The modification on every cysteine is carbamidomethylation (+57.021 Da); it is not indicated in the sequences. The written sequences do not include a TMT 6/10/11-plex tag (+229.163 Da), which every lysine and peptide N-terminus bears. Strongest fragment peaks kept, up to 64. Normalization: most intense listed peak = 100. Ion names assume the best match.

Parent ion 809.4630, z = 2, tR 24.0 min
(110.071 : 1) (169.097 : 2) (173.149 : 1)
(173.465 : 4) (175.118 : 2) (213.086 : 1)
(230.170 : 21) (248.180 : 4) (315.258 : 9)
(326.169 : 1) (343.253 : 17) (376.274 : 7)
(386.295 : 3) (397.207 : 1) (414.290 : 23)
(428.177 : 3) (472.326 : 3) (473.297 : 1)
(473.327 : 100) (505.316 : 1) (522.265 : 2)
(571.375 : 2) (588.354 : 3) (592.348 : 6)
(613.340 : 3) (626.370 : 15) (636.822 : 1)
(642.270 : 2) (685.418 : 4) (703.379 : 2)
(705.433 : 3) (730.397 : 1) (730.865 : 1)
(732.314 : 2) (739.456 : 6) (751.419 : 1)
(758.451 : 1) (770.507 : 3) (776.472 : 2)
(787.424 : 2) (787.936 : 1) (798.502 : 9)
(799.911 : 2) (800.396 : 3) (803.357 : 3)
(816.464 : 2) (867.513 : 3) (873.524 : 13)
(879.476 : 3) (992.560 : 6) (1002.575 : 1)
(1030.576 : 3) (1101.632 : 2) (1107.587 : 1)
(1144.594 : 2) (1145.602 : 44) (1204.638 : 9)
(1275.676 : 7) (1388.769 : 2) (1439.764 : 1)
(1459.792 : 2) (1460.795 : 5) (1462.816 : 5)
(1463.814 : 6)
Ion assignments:
376.274 → y1 +K
473.327 → y2 +P
588.354 → y3 +D
751.419 → y4 +Y
879.476 → y6 +AG
992.560 → y7 +L
1107.587 → y8 +D
1204.638 → y9 +P
1275.676 → y10 +A
343.253 → b1 +I
414.290 → b2 +A
626.370 → b4 +PD
739.456 → b5 +L
867.513 → b7 +AG
1030.576 → b8 +Y
1145.602 → b9 +D
315.258 → a1
386.295 → a2
1002.575 → a8
169.097 → int AP
213.086 → int PD
326.169 → int PDL
397.207 → int APDL
230.170 → tag ion
Sequence: IAPDLAGYDPK
Match confidence: almost certain
Chemical formula: C69[13C]8H122N14[15N]2O21; Precursor error: -4.0 ppm; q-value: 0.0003; Source protein: Phosphatidylethanolamine N-methyltransferase (CTHT_0033810, G0S5W0); Position in protein: 676-686; Precursor neutral mass: 1616.911 Da; Residues whose order the peaks leave open: A6-G7

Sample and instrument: Sample: Thermochaetoides thermophila. The digestion used trypsin. Acquisition: HCD on Q Exactive Plus.